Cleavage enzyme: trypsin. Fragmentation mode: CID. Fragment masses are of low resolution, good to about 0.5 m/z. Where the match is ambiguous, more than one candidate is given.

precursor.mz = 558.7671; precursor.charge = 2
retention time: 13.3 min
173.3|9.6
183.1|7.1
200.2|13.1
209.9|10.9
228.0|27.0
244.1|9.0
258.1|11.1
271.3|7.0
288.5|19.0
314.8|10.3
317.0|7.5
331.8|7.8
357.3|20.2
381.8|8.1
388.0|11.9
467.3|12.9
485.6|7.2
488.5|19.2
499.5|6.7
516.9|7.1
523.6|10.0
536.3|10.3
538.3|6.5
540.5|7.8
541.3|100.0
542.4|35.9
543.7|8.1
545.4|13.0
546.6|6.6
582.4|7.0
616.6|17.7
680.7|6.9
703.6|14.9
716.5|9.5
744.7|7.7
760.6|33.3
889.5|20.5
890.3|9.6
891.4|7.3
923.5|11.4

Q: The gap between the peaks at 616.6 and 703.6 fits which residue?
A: The step is 87.0; serine (S) has residue mass 87.0 and matches it.

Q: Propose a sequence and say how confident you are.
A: NLEGSAGDPTR
Probability correct: 0.99

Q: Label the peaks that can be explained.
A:
488.5 y4
545.4 y5
616.6 y6
703.6 y7
760.6 y8
889.5 y9
357.3 b3
744.7 b8
200.2 a2
716.5 a8

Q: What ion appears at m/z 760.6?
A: The signal at m/z 760.6 is annotated y8: the last 8 residues (GSAGDPTR), charge 1+.

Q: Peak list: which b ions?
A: b3 and b8.

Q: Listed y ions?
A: y4, y5, y6, y7, y8 and y9.